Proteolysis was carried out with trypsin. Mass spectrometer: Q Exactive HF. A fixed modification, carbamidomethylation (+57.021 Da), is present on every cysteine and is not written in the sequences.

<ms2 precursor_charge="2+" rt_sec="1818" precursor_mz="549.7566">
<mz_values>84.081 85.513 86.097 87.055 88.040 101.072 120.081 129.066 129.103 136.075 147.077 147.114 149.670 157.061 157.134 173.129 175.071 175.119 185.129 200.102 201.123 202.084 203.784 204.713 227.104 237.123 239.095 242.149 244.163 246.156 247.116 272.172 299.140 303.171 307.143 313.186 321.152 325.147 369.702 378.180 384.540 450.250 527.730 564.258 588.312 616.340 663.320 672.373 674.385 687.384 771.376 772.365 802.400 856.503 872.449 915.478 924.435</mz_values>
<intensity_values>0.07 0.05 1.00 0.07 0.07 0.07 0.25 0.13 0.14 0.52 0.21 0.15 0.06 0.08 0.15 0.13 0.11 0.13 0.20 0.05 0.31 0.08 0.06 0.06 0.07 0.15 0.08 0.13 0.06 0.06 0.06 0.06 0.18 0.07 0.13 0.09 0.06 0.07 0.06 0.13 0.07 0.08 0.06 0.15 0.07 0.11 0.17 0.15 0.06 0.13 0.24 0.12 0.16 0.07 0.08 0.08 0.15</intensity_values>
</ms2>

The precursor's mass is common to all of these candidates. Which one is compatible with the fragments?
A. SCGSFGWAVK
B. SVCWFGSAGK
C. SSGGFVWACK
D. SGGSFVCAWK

The answer is C, SSGGFVWACK. b and y ions matched to peaks: 1 for A, 1 for B, 7 for C and 4 for D.

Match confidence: confident
Matched peaks:
  84.08 imm K-NH3
  120.08 imm F
  129.10 y1-H2O
  147.08 a2
  147.11 y1
  157.06 b2-H2O
  175.07 b2
  202.08 internal SGG
  307.14 y2
  378.18 y3
  564.26 y4
  663.32 y5
  924.44 y8